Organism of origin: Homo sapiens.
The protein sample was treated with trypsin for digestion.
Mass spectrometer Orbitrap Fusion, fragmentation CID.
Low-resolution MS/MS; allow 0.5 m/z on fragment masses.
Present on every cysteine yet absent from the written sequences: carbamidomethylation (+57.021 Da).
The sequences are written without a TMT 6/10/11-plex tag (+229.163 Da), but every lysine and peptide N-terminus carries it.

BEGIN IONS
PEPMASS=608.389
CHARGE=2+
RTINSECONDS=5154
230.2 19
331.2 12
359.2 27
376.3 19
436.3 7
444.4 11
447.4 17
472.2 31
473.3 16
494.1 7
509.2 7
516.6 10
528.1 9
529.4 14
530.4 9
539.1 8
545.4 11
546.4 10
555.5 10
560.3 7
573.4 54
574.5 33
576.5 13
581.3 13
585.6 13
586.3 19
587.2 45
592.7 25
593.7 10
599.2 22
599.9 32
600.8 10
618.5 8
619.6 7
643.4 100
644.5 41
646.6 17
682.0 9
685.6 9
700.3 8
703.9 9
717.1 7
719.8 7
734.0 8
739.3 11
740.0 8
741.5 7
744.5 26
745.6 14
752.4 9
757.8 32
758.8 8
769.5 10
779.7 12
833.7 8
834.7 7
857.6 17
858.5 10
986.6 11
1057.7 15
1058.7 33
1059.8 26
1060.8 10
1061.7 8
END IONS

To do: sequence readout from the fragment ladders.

The precursor has m/z 608.389 and charge 2+, which gives a neutral mass of 1214.763 Da.

y ladder from the C-terminus, baseline water + proton = 19.018:
y1 376.3: +357.3 = K(+229.16)
y2 447.4: +71.1 = A
y3 546.4: +99.0 = V
y4 643.4: +97.0 = P
y5 744.5: +101.1 = T
y6 857.6: +113.1 = L/I
Going from the last y ion to the whole peptide (MH+): 358.2 = E with the terminal +229.16

b ions: N-terminus first, starting mass one proton (1.007):
b1 359.2: +358.2 = E with the terminal +229.16
b2 472.2: +113.0 = L/I
b3 573.4: +101.2 = T
b5 769.5: +196.1 = tentatively P + V, order unknown
From the end of the b ladder to the whole peptide (MH+, less water): 428.3 = tentatively A + K(+229.16), order unknown

matched_peptide = ELTPVAK; calculated_mass = 1214.764 Da. Telling L from I takes more than these masses.

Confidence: firm
Peak labels: 331.2 -> a1+; 359.2 -> b1+; 376.3 -> y1+; 444.4 -> a2+; 447.4 -> y2+; 472.2 -> b2+; 529.4 -> y3-NH3+; 545.4 -> a3+; 546.4 -> y3+; 573.4 -> b3+; 643.4 -> y4+; 644.5 -> y4+ 13C; 741.5 -> a5+; 744.5 -> y5+; 745.6 -> y5+ 13C; 769.5 -> b5+; 857.6 -> y6+; 858.5 -> y6+ 13C